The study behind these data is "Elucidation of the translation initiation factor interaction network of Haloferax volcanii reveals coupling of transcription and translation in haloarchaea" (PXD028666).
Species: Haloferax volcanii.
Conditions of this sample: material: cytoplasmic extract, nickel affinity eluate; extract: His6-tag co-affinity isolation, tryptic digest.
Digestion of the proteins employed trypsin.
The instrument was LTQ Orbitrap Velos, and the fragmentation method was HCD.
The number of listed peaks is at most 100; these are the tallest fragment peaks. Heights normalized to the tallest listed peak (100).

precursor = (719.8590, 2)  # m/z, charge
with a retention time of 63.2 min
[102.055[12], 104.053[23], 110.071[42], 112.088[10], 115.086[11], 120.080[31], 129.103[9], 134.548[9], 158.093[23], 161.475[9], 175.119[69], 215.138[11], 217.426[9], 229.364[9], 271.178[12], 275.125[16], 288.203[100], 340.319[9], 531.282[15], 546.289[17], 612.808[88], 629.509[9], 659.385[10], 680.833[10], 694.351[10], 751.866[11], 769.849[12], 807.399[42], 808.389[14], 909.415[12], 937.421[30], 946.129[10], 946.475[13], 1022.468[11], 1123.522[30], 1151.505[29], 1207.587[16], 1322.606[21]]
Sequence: VDGGFRFENEIR - 0.99
Mods: none
Molecular formula: C63H95N19O20
Cleavages seen: 6 of 11
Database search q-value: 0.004
Observed mass: 1437.703 Da
Termini: one end was not made by the enzyme
Order taken from the database: V1-D2, G3-R6, F7-E8
Marked peaks: 175.119 -> y1+, 288.203 -> y2+, 531.282 -> y4+, 807.399 -> y6+, 612.808 -> y10++, 1022.468 -> b9+, 1151.505 -> b10+, 158.093 -> y1-NH3+, 271.178 -> y2-NH3+, 946.475 -> y7-NH3+, 1207.587 -> y10-NH3+, 1322.606 -> y11-NH3+, 102.055 -> imm(E), 112.088 -> imm(R-NH3), 120.080 -> imm(F)